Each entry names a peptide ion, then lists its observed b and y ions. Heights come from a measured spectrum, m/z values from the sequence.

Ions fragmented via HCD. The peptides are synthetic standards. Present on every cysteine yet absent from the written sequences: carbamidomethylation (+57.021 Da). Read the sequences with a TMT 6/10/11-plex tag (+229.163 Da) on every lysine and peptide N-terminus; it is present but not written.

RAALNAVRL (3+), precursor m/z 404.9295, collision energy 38
  (132.102, 10) (y1)
  (193.639, 36) (b1++)
  (194.139, 5) (y3++)
  (229.158, 11) (b2++)
  (264.676, 10) (b3++)
  (288.203, 13) (y2)
  (321.218, 19) (b4++)
  (378.240, 100) (b5++)
  (378.740, 34) (y7++)
  (387.271, 21) (y3)
  (413.758, 88) (b6++)
  (414.259, 30) (y8++)
  (457.308, 4) (b2)
  (458.309, 37) (y4)
  (463.293, 26) (b7++)
  (572.352, 69) (y5)
  (641.430, 6) (b4)
  (685.436, 10) (y6)
  (755.473, 15) (b5)
  (756.473, 12) (y7)
  (826.510, 11) (b6)
  (827.510, 14) (y8)

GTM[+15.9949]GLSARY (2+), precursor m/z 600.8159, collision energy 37
  (182.081, 40) (y1)
  (287.192, 60) (b1)
  (388.239, 60) (b2)
  (409.219, 40) (y3)
  (496.251, 40) (y4)
  (510.279, 40) (b8++)
  (535.275, 20) (b3)
  (592.296, 100) (b4)
  (666.357, 80) (y6)
  (705.380, 40) (b5)
  (792.412, 40) (b6)

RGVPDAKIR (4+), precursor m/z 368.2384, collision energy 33
  (175.119, 40) (y1)
  (193.639, 8) (b1++)
  (222.150, 13) (b2++)
  (271.684, 9) (b3++)
  (288.203, 4) (y2)
  (310.197, 15) (y6+++)
  (320.211, 5) (b4++)
  (323.234, 2) (y3++)
  (358.753, 94) (y4++)
  (377.724, 100) (b5++)
  (386.271, 6) (b1)
  (394.917, 52) (b7+++)
  (413.243, 9) (b6++)
  (416.266, 33) (y5++)
  (432.612, 27) (b8+++)
  (464.793, 72) (y6++)
  (514.327, 4) (y7++)
  (542.837, 7) (y8++)
  (591.872, 12) (b7++)
  (754.441, 4) (b5)

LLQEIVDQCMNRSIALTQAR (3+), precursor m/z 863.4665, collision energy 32
  (175.119, 14) (y1)
  (343.254, 24) (b1)
  (456.338, 14) (b2)
  (584.397, 10) (b3)
  (659.383, 5) (y6)
  (713.440, 14) (b4)
  (774.890, 100) (y13++)
  (826.524, 10) (b5)
  (859.500, 10) (y8)
  (925.592, 10) (b6)
  (938.480, 10) (y16++)
  (1001.027, 10) (b15++)
  (1003.001, 5) (y17++)
  (1040.619, 29) (b7)
  (1057.569, 5) (b16++)
  (1067.031, 10) (y18++)
  (1123.573, 19) (y19++)

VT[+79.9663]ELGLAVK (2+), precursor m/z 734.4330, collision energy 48
  (329.239, 58) (b1)
  (376.276, 100) (y1)
  (475.344, 43) (y2)
  (546.381, 35) (y3)
  (639.295, 3) (b3)
  (659.465, 7) (y4)
  (716.487, 17) (y5)
  (829.571, 3) (y6)
  (958.613, 4) (y7)

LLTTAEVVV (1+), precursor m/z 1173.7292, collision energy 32
  (343.254, 25) (b1)
  (456.338, 33) (b2)
  (557.386, 29) (b3)
  (658.434, 25) (b4)
  (729.471, 32) (b5)
  (858.513, 100) (b6)
  (957.582, 65) (b7)
  (1056.650, 33) (b8)

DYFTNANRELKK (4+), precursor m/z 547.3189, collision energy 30
  (345.197, 58) (b1)
  (367.270, 27) (y2++)
  (376.276, 49) (y1)
  (377.925, 13) (y5+++)
  (415.940, 10) (y6+++)
  (423.812, 74) (y3++)
  (439.619, 12) (y7+++)
  (477.633, 14) (y8+++)
  (488.334, 94) (y4++)
  (508.260, 31) (b2)
  (511.316, 32) (y9+++)
  (560.338, 18) (y10+++)
  (604.333, 20) (b11+++)
  (606.304, 25) (b8++)
  (614.693, 100) (y11+++)
  (655.329, 30) (b3)
  (670.825, 20) (b9++)
  (756.377, 25) (b4)
  (870.419, 13) (b5)

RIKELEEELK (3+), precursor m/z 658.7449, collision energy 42
  (376.276, 100) (y1)
  (386.271, 27) (b1)
  (428.810, 7) (b3++)
  (489.360, 52) (y2)
  (493.332, 31) (b4++)
  (499.355, 6) (b2)
  (549.874, 10) (b5++)
  (614.395, 26) (b6++)
  (618.402, 23) (y3)
  (678.916, 18) (b7++)
  (738.440, 7) (y8++)
  (743.438, 27) (b8++)
  (747.445, 21) (y4)
  (794.982, 4) (y9++)
  (799.980, 7) (b9++)
  (876.488, 10) (y5)
  (989.572, 11) (y6)
  (1118.614, 6) (y7)
  (1227.782, 4) (b6)